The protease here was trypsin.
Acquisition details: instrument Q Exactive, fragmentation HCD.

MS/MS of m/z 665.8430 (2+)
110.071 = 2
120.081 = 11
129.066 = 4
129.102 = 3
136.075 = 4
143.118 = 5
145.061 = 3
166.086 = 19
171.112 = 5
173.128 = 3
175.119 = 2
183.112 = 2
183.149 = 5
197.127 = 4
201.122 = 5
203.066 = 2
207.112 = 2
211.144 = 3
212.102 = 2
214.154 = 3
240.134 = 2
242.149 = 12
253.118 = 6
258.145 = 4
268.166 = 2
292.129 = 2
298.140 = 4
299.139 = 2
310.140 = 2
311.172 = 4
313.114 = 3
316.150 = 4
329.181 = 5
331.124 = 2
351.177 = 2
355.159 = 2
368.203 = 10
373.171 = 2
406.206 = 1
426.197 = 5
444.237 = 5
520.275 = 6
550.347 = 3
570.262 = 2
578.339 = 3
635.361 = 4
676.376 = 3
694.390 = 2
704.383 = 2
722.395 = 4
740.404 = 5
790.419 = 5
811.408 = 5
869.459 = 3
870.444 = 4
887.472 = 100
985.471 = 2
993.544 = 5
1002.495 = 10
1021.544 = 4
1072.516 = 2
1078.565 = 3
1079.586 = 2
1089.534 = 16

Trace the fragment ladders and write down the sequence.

A neutral mass of 1329.671 Da follows from the precursor at m/z 665.8430 with charge 2+.

y ladder as read from the C-terminus, with water plus a proton (19.018) as the base:
y1 166.086: +147.068 = F
y2 253.118: +87.032 = S
y3 310.140: +57.022 = G
y5 520.275: +210.135 = a gap that could be L/I + P
y6 676.376: +156.101 = R
y7 790.419: +114.043 = N
y8 887.472: +97.053 = P
y9 1002.495: +115.023 = D
y10 1089.534: +87.039 = S
From the final y ion to the whole peptide (MH+): 241.14 = a gap that could be L/I + Q

The b series goes from the N-terminus, and its starting value is a proton (1.007):
b(n) 129.066: +128.059 = a gap that could be Q, or A + G
b(n) 242.149: +113.083 = L/I
b(n) 329.181: +87.032 = S
b(n) 811.408: +482.227 = an unassigned stretch
b(n) 1021.544: +210.136 = a gap that could be L/I + P
b(n) 1078.565: +57.021 = G
Step from the last b ion to MH+ less water: 234.10 = a gap that could be A + Y, or F + S, or H + P

What the steps support is [128.059]LSDPNR[210.136]GSF; they leave the rest open. Each L may be isoleucine.

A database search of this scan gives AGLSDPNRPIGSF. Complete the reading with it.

- AG: calculated 128.059, observed 128.059
- PI: calculated 210.137, observed 210.136
Calculated mass 1329.668 Da; observed 1329.671 Da.

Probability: 99%
Annotated peaks:
- 887.472: y8
- 166.086: y1
- 1089.534: y10
- 242.149: b3
- 120.081: imm F
- 1002.495: y9
- 368.203: internal PNR
- 253.118: y2
- 520.275: y5
- 811.408: b8
- 143.118: internal GL-28
- 993.544: a10
- 201.122: internal LS
- 183.149: internal PI-28
- 171.112: internal GL
- 329.181: b4
- 444.237: y8^2
- 790.419: y7
- 426.197: b5-18
- 1021.544: b10
- 258.145: internal GLS
- 635.361: internal PNRPIG
- 870.444: y8-17
- 311.172: b4-18
- 129.066: b2
- 298.140: internal LSD-18
- 316.150: internal LSD
- 676.376: y6
- 173.128: internal LS-28
- 578.339: internal PNRPI
- 869.459: y8-18
- 145.061: internal GS
- 211.144: internal PI
- 214.154: a3
- 1078.565: b11
- 373.171: internal GLSD
- 240.134: internal GLS-18
- 268.166: internal PIG
- 292.129: y3-18
- 203.066: internal SD
- 310.140: y3
- 183.112: internal LS-18
- 212.102: internal PN
- 985.471: y9-17
- 406.206: b8^2